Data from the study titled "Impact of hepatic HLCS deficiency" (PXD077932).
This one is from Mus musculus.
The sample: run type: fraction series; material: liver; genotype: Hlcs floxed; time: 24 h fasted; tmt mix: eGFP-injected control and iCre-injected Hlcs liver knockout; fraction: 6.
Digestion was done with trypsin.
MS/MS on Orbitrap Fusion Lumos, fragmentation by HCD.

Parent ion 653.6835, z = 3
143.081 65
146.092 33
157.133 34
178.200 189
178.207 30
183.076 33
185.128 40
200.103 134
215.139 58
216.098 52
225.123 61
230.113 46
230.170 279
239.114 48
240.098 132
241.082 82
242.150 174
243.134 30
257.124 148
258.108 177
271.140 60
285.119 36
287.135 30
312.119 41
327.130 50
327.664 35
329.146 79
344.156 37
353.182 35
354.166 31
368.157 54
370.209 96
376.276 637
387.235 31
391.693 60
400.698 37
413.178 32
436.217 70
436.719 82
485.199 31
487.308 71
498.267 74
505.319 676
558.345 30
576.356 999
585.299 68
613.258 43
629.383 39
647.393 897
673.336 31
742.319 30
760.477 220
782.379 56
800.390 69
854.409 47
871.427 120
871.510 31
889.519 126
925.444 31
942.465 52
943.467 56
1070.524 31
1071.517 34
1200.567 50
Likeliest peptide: LQQQSSQAAQELAAEK(tmt)
ID confidence: 99%
Modifications: a TMT 6/10/11-plex tag on K16
Formula: C79[13C]4H140N23[15N]O30
Calculated mass: 1958.0272 Da
Mass error: +0.8 ppm
Intensity explained: 83%
Cleavages seen: 13 of 15
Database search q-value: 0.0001
Source protein: Early endosome antigen 1 (Eea1, Q8BL66)
Protein positions: 996-1011
Organism: Mus musculus
Residues whose order the peaks leave open: L1-Q2, S6-Q7
Peak labels: y1 +K(tmt) 376.276, y2 +E 505.319, y3 +A 576.356, y4 +A 647.393, y5 +L 760.477, y6 +E 889.519, b2 +LQ 242.150, b3 +Q 370.209, b4 +Q 498.267, b5 +S 585.299, b7 +SQ 800.390, b8 +A 871.427, b9 +A 942.465, b10 +Q 1070.524, y2-H2O 487.308, y3-H2O 558.345, y4-H2O 629.383, y6-H2O 871.510, b2-NH3 225.123, b3-NH3 353.182, b7-H2O 782.379, b9-NH3 925.444, internal AA 143.081, internal LA-CO 157.133, internal LA 185.128, internal QA 200.103, internal EL-CO 215.139, internal QS 216.098, internal QE-CO 230.113, internal QE-H2O 240.098, internal EL 243.134, internal QQ 257.124, internal QE 258.108, internal QAA 271.140, internal SQA 287.135, internal AQE 329.146, internal QQS 344.156, cleaved tag 230.170, b9 M+1 943.467